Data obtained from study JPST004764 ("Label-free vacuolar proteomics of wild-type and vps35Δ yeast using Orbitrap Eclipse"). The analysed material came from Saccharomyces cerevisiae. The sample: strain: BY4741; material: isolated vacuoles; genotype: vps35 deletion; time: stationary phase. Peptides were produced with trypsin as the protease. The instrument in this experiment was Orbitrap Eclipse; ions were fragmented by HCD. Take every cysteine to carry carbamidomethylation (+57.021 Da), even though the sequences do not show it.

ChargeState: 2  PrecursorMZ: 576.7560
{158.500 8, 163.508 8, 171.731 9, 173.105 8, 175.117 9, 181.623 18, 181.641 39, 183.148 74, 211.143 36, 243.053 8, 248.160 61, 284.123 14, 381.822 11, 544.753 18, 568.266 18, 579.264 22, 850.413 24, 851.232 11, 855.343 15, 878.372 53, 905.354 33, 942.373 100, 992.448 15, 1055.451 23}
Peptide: PLSM[Oxidation]ETDDTK
ID confidence: very strong
Mods: oxidation on M4
Formula: C46H77N11O21S
Calculated mass: 1151.5016 Da
Error: -3.6 ppm
Bonds covered: 5 of 9
Source protein: Vacuole morphology and inheritance protein 14 (VAC14, Q06708)
Protein positions: 335-344
Order taken from the database: M4-E5, T6-D8, T9-K10
Assigned peaks: 248.160: y_2, 579.264: y_5, 855.343: y_7, 942.373: y_8, 1055.451: y_9, 211.143: b_2, 905.354: b_8, 878.372: y_8-CH4SO, 183.148: a_2